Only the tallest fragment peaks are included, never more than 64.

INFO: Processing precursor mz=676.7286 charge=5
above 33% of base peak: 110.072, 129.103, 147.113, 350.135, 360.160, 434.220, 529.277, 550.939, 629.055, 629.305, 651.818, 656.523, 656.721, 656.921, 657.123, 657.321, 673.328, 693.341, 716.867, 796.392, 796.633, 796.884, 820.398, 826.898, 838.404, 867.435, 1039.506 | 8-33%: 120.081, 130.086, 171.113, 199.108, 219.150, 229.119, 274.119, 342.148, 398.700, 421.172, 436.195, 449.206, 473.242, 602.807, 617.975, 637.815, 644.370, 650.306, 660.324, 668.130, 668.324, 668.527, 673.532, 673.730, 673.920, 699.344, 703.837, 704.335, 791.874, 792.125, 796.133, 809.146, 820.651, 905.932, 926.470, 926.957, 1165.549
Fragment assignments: 110.072 immonium H; 129.103 y1-H2O; 130.086 y1-NH3; 147.113 y1; 171.113 a2; 199.108 b2; 360.160 int(LDM); 398.700 b8++; 434.220 b9++; 436.195 int(PGSGH); 602.807 y11++; 617.975 y18+++; 651.818 b14++; 656.523 y33^5; 656.721 y33^5 isotope; 656.921 y33^5 2nd isotope; 657.123 y33^5 3rd isotope; 660.324 y12++; 673.328 prec-NH3^5; 673.532 prec-NH3^5 isotope; 673.730 prec-NH3^5 2nd isotope; 693.341 y20+++; 699.344 b7; 716.867 y13++; 796.392 b8; 838.404 y25+++; 867.435 b9; 905.932 b20++; 926.470 y18++; 1039.506 y20++; 1165.549 b13
Candidate: TPEGRASPAPGSGHPEGPGAHLDMNSLDRAQAAK
Conf.: probable
PTMs: none
Chemical formula: C140H223N47O49S
Monoisotopic mass: 3378.6123 Da
Error: -1.7 ppm
Matched intensity: 56%
Bonds covered: 13 of 33
Protein: Mitochondrial import receptor subunit TOM70 (TOMM70, O94826)
Protein's organism: Homo sapiens

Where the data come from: Species: Homo sapiens. Sample details: method: Q Exactive, LC-MS/MS. Digested with trypsin. How were the ions fragmented? By HCD.